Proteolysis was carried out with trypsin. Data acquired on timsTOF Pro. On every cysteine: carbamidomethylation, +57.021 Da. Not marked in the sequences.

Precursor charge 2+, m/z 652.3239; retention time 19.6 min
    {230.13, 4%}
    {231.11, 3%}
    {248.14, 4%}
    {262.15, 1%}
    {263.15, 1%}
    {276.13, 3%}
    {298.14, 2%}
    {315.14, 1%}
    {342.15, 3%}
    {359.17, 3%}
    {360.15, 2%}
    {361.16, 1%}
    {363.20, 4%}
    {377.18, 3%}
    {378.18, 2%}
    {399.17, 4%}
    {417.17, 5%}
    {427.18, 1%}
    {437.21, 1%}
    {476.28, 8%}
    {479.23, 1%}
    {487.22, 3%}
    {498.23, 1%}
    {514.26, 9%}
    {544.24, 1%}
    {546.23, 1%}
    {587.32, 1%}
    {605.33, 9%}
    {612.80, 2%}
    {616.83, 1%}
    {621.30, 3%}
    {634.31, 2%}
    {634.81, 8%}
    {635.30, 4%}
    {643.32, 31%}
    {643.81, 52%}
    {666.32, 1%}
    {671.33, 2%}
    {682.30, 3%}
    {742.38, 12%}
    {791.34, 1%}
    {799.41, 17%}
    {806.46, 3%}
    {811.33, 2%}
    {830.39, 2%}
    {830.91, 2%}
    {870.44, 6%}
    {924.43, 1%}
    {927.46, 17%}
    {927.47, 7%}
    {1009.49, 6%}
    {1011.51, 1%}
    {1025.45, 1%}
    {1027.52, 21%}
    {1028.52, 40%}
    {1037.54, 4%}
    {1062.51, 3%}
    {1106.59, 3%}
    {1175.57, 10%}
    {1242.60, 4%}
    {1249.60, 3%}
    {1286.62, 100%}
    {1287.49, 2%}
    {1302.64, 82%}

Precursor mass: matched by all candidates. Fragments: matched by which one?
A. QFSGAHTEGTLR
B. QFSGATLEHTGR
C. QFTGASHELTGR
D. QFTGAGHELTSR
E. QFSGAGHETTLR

Choose D, QFTGAGHELTSR.

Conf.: 99%
Peak assignments:
248.14,a2
262.15,y2
276.13,b2
359.17,b3-H2O
360.15,b3-NH3
363.20,y3
377.18,b3
417.17,b4-NH3
437.21,GHEL internal
476.28,y4
487.22,b5-H2O
544.24,b6-H2O
587.32,y5-H2O
605.33,y5
643.32,precursor-H2O²⁺
643.81,precursor-NH3²⁺
682.30,b7-NH3
742.38,y6
799.41,y7
811.33,b8-NH3
870.44,y8
924.43,b9-NH3
927.46,y9
1025.45,b10-NH3
1028.52,y10
1175.57,y11